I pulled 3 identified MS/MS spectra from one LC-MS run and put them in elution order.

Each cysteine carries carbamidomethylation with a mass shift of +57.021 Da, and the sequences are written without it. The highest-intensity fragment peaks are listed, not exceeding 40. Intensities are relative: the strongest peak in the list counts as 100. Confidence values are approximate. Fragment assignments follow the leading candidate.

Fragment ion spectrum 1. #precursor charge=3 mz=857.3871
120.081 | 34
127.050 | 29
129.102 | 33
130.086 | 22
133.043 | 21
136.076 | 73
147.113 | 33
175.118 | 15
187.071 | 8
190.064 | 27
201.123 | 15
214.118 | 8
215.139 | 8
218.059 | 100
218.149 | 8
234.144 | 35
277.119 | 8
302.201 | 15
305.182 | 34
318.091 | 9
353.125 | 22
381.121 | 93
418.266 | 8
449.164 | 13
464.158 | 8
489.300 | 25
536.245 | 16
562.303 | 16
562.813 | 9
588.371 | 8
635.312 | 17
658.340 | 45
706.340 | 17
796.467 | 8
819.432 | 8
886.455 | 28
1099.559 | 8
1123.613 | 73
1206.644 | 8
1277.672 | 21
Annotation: 218.059 -> b_2, 381.121 -> b_3, 136.076 -> immonium Y, 234.144 -> y_2, 120.081 -> immonium F, 305.182 -> y_3, 147.113 -> y_1, 129.102 -> y_1-H2O, 190.064 -> a_2, 130.086 -> y_1-NH3, 353.125 -> a_3, 133.043 -> a_1, 635.312 -> int(PTEHAV), 536.245 -> int(PTEHA), 201.123 -> y_4-NH3++, 449.164 -> int(EDGF), 187.071 -> int(GE), 418.266 -> y_4, 464.158 -> b_4-H2O, 277.119 -> int(FE)
Ranking:
* CGYTGEDGFEIAMPTEHAVSIASK, probability 0.90

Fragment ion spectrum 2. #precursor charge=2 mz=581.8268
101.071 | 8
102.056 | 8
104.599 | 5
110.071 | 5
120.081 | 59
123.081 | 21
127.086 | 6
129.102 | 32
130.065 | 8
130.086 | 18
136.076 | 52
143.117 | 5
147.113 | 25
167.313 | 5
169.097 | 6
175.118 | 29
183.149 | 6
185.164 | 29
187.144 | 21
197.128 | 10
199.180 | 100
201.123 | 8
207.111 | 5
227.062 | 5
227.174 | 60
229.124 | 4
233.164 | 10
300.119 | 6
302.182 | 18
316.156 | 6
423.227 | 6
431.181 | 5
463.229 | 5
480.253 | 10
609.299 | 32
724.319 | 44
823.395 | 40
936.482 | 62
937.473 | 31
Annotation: 199.180 -> a_2, 936.482 -> y_8, 227.174 -> b_2, 120.081 -> immonium F, 724.319 -> y_6, 823.395 -> y_7, 609.299 -> y_5, 175.118 -> y_1, 480.253 -> y_4, 102.056 -> immonium E, 316.156 -> y_3-NH3, 463.229 -> y_4-NH3
Ranking:
* IIIVDEFTGR, probability 0.99

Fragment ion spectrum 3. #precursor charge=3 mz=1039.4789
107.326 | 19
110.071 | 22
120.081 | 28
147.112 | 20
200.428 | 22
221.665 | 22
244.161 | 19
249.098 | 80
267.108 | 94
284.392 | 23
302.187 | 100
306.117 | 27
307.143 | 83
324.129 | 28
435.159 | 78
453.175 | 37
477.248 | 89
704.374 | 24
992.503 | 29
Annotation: 267.108 -> b_2, 477.248 -> y_4, 307.143 -> y_2, 249.098 -> b_2-H2O, 435.159 -> b_4-H2O, 453.175 -> b_4, 120.081 -> immonium F, 324.129 -> b_3, 306.117 -> b_3-H2O, 704.374 -> y_6, 110.071 -> immonium H, 147.112 -> y_1
Ranking:
* EHGEPLFSSHM[+15.9949]LDLSEESLEENIGICK, probability 0.90

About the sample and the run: The specimen is from Phaeodactylum tricornutum. Sample conditions: strain: Pt1 CCMP2561; material: cells; time: 7 days. The protease here was trypsin. Recorded with HCD fragmentation (instrument: Q Exactive HF).